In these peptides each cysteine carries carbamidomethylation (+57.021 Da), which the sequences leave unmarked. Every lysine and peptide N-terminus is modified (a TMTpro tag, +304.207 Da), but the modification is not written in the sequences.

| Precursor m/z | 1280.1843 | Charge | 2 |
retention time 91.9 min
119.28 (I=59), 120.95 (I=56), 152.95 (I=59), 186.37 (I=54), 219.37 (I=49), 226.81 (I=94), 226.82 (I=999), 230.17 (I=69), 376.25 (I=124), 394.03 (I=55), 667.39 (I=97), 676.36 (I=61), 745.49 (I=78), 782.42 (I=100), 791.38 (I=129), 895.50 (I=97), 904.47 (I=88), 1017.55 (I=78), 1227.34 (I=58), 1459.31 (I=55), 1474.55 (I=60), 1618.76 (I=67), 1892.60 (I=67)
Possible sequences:
* AANDDLLNSFWLLDSEK (0.99)
Cleavages seen: 8 of 16; Observed mass: 2558.354 Da; Stretches of unproven order: A2-D4, N8-L12, S15-K17
Peaks accounted for:
119.28 (I=59) ?, 120.95 (I=56) ?, 152.95 (I=59) ?, 186.37 (I=54) ?, 219.37 (I=49) ?, 226.81 (I=94) ?, 226.82 (I=999) ?, 230.17 (I=69) ?, 376.25 (I=124) b1, 394.03 (I=55) ?, 667.39 (I=97) y3, 676.36 (I=61) b4, 745.49 (I=78) ?, 782.42 (I=100) y4, 791.38 (I=129) b5, 895.50 (I=97) y5, 904.47 (I=88) b6, 1017.55 (I=78) b7, 1227.34 (I=58) ?, 1459.31 (I=55) ?, 1474.55 (I=60) ?, 1618.76 (I=67) ?, 1892.60 (I=67) ?

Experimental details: Protease: trypsin. The measurements were made on Orbitrap Fusion Lumos.